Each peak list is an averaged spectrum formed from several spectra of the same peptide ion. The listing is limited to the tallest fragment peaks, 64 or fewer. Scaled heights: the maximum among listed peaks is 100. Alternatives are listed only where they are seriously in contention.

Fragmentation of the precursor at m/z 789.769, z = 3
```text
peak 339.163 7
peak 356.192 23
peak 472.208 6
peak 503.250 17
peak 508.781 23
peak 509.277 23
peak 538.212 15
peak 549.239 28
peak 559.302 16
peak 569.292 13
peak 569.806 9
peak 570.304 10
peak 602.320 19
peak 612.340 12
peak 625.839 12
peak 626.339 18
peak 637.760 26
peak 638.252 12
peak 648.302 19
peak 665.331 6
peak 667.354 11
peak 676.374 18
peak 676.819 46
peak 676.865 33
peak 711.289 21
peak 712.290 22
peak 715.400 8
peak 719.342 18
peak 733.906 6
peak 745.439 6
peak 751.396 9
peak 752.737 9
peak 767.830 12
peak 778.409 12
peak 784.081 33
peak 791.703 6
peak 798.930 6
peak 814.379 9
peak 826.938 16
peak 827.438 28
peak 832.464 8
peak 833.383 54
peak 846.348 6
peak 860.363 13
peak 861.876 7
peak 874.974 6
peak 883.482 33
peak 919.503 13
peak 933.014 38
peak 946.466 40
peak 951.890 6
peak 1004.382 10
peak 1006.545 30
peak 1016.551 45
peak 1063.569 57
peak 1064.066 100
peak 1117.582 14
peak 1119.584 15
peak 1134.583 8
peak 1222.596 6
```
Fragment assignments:
745.439: y(7)
832.464: y(8) +S
919.503: y(9) +S
1016.551: y(10) +P
508.781: y(10)++
1117.582: y(11) +T
559.302: y(11)++
733.906: y(14)++ +HVL
826.938: y(16)++ +GE
883.482: y(17)++ +I
933.014: y(18)++ +V
1006.545: y(19)++ +F
1063.569: y(20)++ +N
356.192: b(3) +LQN
503.250: b(4) +F
602.320: b(5) +V
715.400: b(6) +I
569.292: b(10)++
625.839: b(11)++ +L
676.374: b(12)++ +T
874.974: y(17)-NH3++
339.163: b(3)-NH3
1119.584: b(10)-H2O
667.354: b(12)-H2O++
946.466: b(18)-H2O++
784.081: prec-NH3+++
509.277: y(10)++ isotope
626.339: b(11)++ isotope
827.438: y(16)++ isotope
1064.066: y(20)++ isotope
Possible identities:
1. LQNFVIGEHVLTPSSSTVTPIK, firm
Elemental formula: C107H175N27O33; Calculated mass: 2366.2846 Da; Intensity explained: 60%

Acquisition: The specimen is from Zea mays. Fragmentation by CID.